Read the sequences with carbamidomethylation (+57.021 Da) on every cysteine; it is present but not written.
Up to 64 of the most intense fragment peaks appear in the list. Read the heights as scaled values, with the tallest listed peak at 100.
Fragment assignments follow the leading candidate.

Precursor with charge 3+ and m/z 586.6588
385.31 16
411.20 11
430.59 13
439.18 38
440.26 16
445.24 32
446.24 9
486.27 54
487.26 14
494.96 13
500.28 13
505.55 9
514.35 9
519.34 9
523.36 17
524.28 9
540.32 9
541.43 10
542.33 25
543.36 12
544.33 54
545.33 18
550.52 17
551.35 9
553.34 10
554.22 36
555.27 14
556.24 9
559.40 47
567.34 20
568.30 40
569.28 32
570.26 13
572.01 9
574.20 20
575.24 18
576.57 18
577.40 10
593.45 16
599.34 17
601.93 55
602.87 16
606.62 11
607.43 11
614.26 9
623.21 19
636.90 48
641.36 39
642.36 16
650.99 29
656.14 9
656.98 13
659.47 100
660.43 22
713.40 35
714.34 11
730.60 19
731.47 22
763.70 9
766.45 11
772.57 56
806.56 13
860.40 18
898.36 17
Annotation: y4 at 486.27 | y5 +L at 599.34 | y6 +N at 713.40 | y7 +F at 860.40 | y8^2+ +Q at 494.96 | y9^2+ +E at 559.40 | y13^2+ at 772.57 | b5 at 542.33 | b6 +V at 641.36 | b9^2+ +EQF at 523.36 | b11^2+ +NL at 636.90 | b14^2+ +PIE at 806.56 | b4-H2O at 411.20 | a5 or b9-H2O^2+ at 514.35 | y4 iso1 at 487.26 | b5 iso1 at 543.36 | b6 iso1 at 642.36 | y6 iso1 at 714.34
Sequence: TIAE(+14.02)LVEQFNLPIEK
Assignment confidence: 85%
Other possibilities: n/a
Molecular formula: C81H132N18O25 | Theoretical neutral mass: 1756.9611 Da | Error: -3.7 ppm | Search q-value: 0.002 | Residues the ladder does not order: T1-I2, A3-L5, P12-E14

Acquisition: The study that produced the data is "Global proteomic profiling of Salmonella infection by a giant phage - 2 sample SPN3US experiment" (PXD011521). Proteins were proteolysed with trypsin. The instrument used was LTQ Orbitrap Velos. MS2 resolution: low (0.5 m/z tolerance).